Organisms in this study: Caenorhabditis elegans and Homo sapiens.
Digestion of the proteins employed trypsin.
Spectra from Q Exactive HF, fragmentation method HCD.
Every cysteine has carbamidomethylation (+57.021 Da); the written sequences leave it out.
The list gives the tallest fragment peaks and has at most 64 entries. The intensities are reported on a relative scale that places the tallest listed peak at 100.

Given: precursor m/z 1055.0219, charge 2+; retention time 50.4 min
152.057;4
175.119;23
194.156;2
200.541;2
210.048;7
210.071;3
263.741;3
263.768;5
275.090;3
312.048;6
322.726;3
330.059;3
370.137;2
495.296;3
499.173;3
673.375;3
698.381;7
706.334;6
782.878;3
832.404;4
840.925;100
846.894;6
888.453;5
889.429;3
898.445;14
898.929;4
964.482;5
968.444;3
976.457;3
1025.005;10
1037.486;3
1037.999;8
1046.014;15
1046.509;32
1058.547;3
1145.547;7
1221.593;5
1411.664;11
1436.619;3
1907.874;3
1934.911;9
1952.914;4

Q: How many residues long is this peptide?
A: 17 residues long.

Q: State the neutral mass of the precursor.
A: The neutral mass is 2108.029 Da, from (m/z − 1.00728) × 2.

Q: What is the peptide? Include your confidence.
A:
- LAEDLRHEQEQSQQLER: high, 99%

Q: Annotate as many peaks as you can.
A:
y1	175.12
y5	673.38
b6	698.38
y11++	706.33
b13++	782.88
y13-NH3++	832.40
y13++	840.93
b14++	846.89
y7	888.45
y14-H2O++	889.43
y14++	898.45
b8	964.48
precursor-H2O++	1046.01
precursor-NH3++	1046.51
y9	1145.55
b10	1221.59
y11	1411.66
y15-NH3	1907.87
b16	1934.91

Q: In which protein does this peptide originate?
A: Myosin-2 (myo-2, P12845, Caenorhabditis elegans), residues 1781 to 1797.

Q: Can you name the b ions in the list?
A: b6, b8, b10, b13, b14 and b16.

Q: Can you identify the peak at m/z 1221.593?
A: The peak at m/z 1221.593 is assigned to b10, which represents the first 10 residues (LAEDLRHEQE), charge 1+.

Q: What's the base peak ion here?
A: The signal at m/z 840.925 is annotated y13++: the last 13 residues (LRHEQEQSQQLER), charge 2+.